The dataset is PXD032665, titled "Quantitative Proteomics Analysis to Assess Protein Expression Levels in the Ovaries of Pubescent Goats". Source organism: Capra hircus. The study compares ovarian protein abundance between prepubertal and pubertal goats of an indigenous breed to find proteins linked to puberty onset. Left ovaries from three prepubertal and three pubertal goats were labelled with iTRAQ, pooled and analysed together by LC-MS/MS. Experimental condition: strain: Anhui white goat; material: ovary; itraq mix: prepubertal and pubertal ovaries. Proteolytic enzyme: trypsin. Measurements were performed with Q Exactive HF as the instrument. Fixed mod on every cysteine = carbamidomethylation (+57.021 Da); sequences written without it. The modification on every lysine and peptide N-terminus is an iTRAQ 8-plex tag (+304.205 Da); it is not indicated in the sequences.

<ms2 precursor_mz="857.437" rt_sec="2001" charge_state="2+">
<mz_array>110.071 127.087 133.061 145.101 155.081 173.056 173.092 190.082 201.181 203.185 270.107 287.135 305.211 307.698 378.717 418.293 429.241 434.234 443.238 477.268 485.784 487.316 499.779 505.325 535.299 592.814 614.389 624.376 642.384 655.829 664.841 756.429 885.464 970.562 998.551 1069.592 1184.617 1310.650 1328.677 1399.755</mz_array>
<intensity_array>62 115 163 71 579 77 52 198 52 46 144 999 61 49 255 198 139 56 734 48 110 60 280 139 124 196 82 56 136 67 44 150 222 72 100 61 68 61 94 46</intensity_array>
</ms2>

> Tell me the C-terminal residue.
Residue: asparagine (N).

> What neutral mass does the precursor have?
1712.859 Da, which is the difference m/z − 1.00728 multiplied by 2.

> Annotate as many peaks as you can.
imm. H = 110.071; int PG-CO = 127.087; y1 = 133.061; int PG = 155.081; y2-NH3 = 173.056; y2 = 190.082; y3-NH3 = 270.107; y3 = 287.135; cleaved tag = 305.211; b1 = 418.293; b2-H2O = 487.316; b2 = 505.325; b7^2+ = 535.299; b8^2+ = 592.814; a3 = 614.389; b3-H2O = 624.376; b3 = 642.384; b10-H2O^2+ = 655.829; b10^2+ = 664.841; b4 = 756.429; b5 = 885.464; a6 = 970.562; b6 = 998.551; b7 = 1069.592; b8 = 1184.617; b10-H2O = 1310.650; b10 = 1328.677

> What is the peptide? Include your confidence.
LSHNELADSGVPGN 99%